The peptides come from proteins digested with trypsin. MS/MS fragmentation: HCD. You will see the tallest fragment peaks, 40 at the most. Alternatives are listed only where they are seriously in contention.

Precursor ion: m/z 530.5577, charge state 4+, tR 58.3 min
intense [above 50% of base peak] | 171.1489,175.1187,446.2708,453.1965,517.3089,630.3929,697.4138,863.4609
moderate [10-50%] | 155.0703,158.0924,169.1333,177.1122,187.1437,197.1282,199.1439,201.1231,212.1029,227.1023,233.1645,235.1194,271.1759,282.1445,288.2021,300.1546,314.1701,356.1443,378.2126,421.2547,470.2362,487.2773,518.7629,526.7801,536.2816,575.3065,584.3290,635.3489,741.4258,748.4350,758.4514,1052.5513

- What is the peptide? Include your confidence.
  - IPHVHIPEEPVLQIASAIR, probability 99%

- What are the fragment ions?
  [(175.1187, "y1"), (288.2021, "y2"), (446.2708, "y4"), (517.3089, "y5"), (630.3929, "y6"), (758.4514, "y7"), (584.3290, "b5"), (697.4138, "b6"), (1052.5513, "b9"), (526.7801, "b9²⁺"), (575.3065, "b10²⁺"), (158.0924, "y1-NH3"), (271.1759, "y2-NH3"), (741.4258, "y7-NH3"), (169.1333, "internal-PV-CO"), (197.1282, "internal-PV"), (227.1023, "internal-PE"), (235.1194, "internal-PH"), (356.1443, "internal-PEE"), (453.1965, "internal-PEEP"), (487.2773, "internal-HVHI")]
Likely interfering peptide: VVDIVDVFR, 2+, precursor 531.30. Ions: b2 199.1439, b3 314.1701, y3 421.2547, y4 536.2816, y5 635.3489, y6 748.4350, y7 863.4609